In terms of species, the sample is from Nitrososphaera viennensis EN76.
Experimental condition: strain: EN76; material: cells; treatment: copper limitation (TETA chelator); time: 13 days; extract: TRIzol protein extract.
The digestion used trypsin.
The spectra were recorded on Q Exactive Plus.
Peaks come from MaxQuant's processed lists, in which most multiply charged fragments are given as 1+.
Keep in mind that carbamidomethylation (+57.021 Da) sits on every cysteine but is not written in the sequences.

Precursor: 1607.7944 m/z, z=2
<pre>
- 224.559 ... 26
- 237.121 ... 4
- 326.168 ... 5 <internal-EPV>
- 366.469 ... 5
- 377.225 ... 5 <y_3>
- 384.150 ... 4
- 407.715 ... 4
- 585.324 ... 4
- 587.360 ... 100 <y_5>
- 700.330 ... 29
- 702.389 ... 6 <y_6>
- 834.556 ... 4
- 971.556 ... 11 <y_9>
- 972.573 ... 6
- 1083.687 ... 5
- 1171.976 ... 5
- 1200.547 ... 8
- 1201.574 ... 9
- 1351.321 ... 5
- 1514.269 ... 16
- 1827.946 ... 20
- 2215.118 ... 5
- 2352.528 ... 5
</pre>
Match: TSPPGYGIDINSGEPVDMWNIGVIDPLMVK - possible, 60%; alternatively something else - possible, 40%